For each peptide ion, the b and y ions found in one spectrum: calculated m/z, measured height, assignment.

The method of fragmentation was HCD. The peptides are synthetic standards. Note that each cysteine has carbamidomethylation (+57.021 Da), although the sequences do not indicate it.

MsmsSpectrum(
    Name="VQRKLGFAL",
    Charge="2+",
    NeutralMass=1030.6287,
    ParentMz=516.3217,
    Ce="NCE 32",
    mzs=[132.102,203.139,228.134,313.211,341.722,350.207,384.235,402.758,407.229,415.256,450.774,466.787,512.330,520.313,625.414,648.408,682.436,804.509,829.504,900.541,932.568],
    intensities=[64,74,28,7,6,5,18,2,4,58,100,33,42,3,48,9,43,24,59,23,13],
    ann=["y1","y2","b2","b5++","b6++","y3","b3","y7++","y4","b7++","b8++","y8++","b4","y5","b5","y6","b6","y7","b7","b8","y8"]
)

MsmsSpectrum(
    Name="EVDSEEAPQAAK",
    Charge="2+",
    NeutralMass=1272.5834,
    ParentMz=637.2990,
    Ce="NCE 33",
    mzs=[147.113,218.150,229.118,289.187,344.145,514.298,572.778,585.336,714.378,843.421,930.453,1045.480],
    intensities=[16,12,18,18,5,100,8,53,67,31,36,72],
    ann=["y1","y2","b2","y3","b3","y5","y11++","y6","y7","y8","y9","y10"]
)

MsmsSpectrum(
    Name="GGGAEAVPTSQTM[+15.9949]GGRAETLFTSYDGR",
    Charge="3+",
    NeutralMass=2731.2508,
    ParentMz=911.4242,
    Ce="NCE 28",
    mzs=[172.072,175.119,232.140,243.109,372.151,443.188,542.257,698.310,736.860,765.371,838.888,845.379,889.412,953.442,996.958,1047.481,1056.496,1059.510,1096.008,1145.542,1181.061,1245.582,1259.590],
    intensities=[3,1,11,7,6,21,18,1,1,1,1,2,2,1,2,3,1,1,100,11,8,3,1],
    ann=["b3","y1","y2","b4","b5","b6","b7","y6","y13++","y14++","y15++","y7","y16++","y17++","y18++","y19++","b12","y9","y20++","y21++","y22++","y23++","y11"]
)